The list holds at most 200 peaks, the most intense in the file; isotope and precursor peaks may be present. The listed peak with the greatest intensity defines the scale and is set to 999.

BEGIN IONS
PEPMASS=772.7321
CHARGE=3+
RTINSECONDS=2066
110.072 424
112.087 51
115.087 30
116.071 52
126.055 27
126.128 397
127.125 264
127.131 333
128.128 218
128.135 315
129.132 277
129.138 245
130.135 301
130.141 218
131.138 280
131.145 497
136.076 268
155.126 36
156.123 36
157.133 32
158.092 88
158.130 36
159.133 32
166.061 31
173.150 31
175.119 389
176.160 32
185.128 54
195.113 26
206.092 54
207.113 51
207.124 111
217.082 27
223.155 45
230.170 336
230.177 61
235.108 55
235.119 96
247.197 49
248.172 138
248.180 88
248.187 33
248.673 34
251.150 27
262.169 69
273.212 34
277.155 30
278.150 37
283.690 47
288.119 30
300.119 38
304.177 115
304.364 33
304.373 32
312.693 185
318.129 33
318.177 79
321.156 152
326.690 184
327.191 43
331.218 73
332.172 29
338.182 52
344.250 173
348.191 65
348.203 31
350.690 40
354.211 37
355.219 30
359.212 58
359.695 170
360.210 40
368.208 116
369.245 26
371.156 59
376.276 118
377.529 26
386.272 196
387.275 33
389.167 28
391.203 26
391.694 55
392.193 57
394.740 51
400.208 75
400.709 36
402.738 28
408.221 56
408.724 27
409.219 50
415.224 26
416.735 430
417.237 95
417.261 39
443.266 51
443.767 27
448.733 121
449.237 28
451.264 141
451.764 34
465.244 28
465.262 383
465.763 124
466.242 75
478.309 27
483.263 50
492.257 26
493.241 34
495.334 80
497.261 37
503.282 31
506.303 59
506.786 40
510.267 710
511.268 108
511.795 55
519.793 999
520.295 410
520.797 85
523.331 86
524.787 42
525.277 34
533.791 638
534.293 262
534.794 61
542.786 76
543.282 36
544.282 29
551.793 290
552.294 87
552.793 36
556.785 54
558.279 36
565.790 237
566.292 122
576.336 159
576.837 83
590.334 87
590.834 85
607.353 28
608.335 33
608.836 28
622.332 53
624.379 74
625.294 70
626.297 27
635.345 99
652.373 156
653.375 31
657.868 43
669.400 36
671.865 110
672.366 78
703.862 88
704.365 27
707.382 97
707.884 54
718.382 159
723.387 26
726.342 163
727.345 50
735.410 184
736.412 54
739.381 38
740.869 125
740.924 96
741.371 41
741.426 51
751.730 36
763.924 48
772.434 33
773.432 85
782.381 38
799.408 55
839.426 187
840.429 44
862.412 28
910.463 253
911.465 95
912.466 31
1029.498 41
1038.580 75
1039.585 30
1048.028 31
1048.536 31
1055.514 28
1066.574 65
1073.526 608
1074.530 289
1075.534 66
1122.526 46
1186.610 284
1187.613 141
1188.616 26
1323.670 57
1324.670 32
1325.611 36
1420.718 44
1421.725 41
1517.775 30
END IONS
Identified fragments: y1 +R (175.12), y2 +Y (338.18), y3 +A (409.22), y4 +T (510.27), y5 +D (625.29), y6 +T (726.34), y7 +I (839.43), y8 +A (910.46), y9 +Y (1073.53), y10 +I (1186.61), y11 +H (1323.67), y12 +P (1420.72), y13 +P (1517.78), b1 +[TMT6plex]-R (386.27), b2 +H (523.33), b2²⁺ (262.17), b3 +E (652.37), b3²⁺ (326.69), b4 +M[Oxidation] (799.41), b4²⁺ (400.21), b5²⁺ +P (448.73), b6²⁺ +P (497.26), b7²⁺ +H (565.79), b8²⁺ +I (622.33), b9²⁺ +Y (703.86), b10²⁺ +A (739.38), y1-NH3 (158.09), y2-NH3 (321.16), y3-NH3 (392.19), y4-H2O (492.26), y4-NH3 (493.24), y9-H2O (1055.51), b2-NH3 (506.30), b3-NH3 (635.35), b3-NH3²⁺ (318.18), b4-CH4SO (735.41), b4-NH3 (782.38), b4-H2O²⁺ (391.20), b4-NH3²⁺ (391.69), b7-CH4SO (1066.57), b7-H2O²⁺ (556.79), a2 (495.33), a3 (624.38), internal-AI-CO (157.13), internal-AI (185.13), internal-PP (195.11), internal-YA-CO (207.11), internal-PH-CO (207.12), internal-TD (217.08), internal-HI-CO (223.16), internal-YA (235.11), internal-PH (235.12), internal-HI (251.15), internal-IY (277.16), internal-DTA (288.12), internal-TDT-H2O (300.12), internal-TDT (318.13), internal-PPH (332.17), internal-IYA (348.19), internal-PHI (348.20), internal-TDTA (389.17), internal-YAIT (449.24), internal-PHIY (511.27), immonium H (110.07), immonium R-NH3 (112.09), immonium Y (136.08), tag ion (230.17), reporter ion (126.13), reporter ion (127.13), reporter ion (127.13), reporter ion (128.13), reporter ion (128.14), reporter ion (129.13), reporter ion (129.14), reporter ion (130.14), reporter ion (130.14), reporter ion (131.14), reporter ion (131.15), b3²⁺ isotope (327.19), b1 isotope (387.28), b4²⁺ isotope (400.71), b7²⁺ isotope (566.29), y5 isotope (626.30), b3 isotope (653.38), b9²⁺ isotope (704.37), y6 isotope (727.35), b4-CH4SO isotope (736.41), y7 isotope (840.43), y8 isotope (911.47), y8 2nd isotope (912.47), y9 isotope (1074.53), y9 2nd isotope (1075.53), y10 isotope (1187.61), y10 2nd isotope (1188.62), y11 isotope (1324.67), y12 isotope (1421.73)
Proposed peptide: [TMT6plex]-RHEM[Oxidation]PPHIYAITDTAYR
Estimated probability: 0.99
Other contenders: n/a
Modifications: a TMT 6/10/11-plex tag on the N-terminus and oxidation on M4
Elemental formula: C100[13C]4H159N28[15N]O29S
Precursor error: +2.6 ppm
Intensity explained: 57%
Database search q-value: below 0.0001

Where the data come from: Derived from Homo sapiens. Digestion enzyme: trypsin. MS instrument: Q Exactive HF | fragmentation: HCD.